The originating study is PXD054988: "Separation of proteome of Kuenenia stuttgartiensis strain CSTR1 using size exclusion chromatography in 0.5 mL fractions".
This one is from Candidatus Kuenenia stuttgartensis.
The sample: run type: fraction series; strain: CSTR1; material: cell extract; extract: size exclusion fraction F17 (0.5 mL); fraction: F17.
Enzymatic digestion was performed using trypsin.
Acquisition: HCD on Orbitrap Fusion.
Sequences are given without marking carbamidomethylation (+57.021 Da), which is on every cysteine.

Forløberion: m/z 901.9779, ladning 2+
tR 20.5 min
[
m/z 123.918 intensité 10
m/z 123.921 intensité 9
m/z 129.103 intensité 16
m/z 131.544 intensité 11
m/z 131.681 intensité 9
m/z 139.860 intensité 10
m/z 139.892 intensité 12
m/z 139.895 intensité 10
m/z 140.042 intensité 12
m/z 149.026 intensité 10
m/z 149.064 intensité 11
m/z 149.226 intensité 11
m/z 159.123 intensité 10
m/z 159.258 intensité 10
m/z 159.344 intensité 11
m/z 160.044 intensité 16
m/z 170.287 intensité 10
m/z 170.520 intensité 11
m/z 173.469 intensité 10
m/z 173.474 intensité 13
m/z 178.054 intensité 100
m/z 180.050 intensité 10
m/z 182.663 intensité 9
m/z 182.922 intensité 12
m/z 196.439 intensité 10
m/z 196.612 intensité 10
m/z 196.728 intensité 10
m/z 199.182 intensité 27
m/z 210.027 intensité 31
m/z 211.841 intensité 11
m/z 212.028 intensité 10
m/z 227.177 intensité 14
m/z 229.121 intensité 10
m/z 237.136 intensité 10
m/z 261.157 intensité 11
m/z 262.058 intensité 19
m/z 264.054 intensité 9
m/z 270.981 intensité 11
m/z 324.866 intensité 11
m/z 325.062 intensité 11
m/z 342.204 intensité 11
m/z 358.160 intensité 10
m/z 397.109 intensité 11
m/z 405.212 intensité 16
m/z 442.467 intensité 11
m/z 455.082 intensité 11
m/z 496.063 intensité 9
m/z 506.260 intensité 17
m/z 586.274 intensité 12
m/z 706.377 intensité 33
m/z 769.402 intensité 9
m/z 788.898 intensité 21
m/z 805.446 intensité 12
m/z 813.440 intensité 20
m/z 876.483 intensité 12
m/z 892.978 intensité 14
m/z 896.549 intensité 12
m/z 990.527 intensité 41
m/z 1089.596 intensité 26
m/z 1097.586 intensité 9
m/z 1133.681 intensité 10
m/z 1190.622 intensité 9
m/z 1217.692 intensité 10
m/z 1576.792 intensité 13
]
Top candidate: LIDEDKVNAVSLTGSNK
Assignment confidence: 0.99
Modifications: none
Elemental formula: C76H131N21O29
Calculated monoisotopic mass: 1801.9422 Da
Matched intensity: 37%
Cleavages seen: 11 of 16
Source protein: Putative succinate-semialdehyde dehydrogenase [NADP(+)] (gabD, A0A6G7GTI6)
Residues: 193-209
Taxon: Kuenenia stuttgartiensis
Fragment ions:
* 990.527 = y10
* 706.377 = y7
* 199.182 = a2
* 1089.596 = y11
* 788.898 = y15(2+)
* 813.440 = b7
* 506.260 = y5
* 405.212 = y4
* 129.103 = y1-H2O
* 892.978 = precursor-H2O(2+)
* 227.177 = b2
* 1576.792 = y15
* 586.274 = b5
* 805.446 = y8
* 876.483 = y9
* 342.204 = b3
* 261.157 = y2
* 358.160 = internal IDE
* 1217.692 = y12
* 1097.586 = b10